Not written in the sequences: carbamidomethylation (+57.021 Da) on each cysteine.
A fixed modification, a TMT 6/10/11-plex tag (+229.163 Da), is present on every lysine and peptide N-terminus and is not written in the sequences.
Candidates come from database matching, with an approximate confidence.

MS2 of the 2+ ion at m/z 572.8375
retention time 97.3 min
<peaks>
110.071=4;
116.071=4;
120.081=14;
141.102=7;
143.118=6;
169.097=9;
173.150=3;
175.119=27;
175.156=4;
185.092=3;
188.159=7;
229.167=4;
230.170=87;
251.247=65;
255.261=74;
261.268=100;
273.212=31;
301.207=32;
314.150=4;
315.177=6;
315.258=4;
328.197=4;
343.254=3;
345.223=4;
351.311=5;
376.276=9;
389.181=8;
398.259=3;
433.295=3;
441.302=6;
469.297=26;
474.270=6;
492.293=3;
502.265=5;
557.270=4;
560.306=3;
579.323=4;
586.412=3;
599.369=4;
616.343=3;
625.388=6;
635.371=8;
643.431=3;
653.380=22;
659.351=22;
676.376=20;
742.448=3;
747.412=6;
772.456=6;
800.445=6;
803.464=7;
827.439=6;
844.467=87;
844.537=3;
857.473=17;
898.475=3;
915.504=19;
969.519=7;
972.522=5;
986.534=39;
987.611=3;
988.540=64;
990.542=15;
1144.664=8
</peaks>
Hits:
  APAPSFGIR (prob. 99%)
Precursor mass error: +0.1 ppm | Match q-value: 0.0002 | Protein match: Outer dense fiber protein 3 (MGAL_10B080979, A0A8B6DJ12) | Organism: Mytilus galloprovincialis | Observed mass: 1143.660 Da
Ions assigned:
y1 175.119
y3 345.223
y4 492.293
y5 579.323
y6 676.376
y7 747.412
y8 844.467
b1 301.207
b2 398.259
b3 469.297
b5 653.380
b6 800.445
b7 857.473
y3-NH3 328.197
y6-NH3 659.351
y8-NH3 827.439
b5-H2O 635.371
a1 273.212
a3 441.302
a5 625.388
a6 772.456
parent 1144.664
internal PSFG 389.181
internal PSFGI 502.265
internal PAPSFG 557.270
immonium F 120.081
intact tag 230.170

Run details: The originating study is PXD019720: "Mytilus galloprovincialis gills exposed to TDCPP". The sample derives from Mytilus galloprovincialis. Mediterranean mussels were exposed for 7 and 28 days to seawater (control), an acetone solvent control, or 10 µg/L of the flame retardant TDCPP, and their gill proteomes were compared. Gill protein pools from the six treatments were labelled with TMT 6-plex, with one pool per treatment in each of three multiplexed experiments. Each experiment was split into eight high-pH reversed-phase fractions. Digestion enzyme: trypsin. MS/MS acquired on LTQ Orbitrap Elite.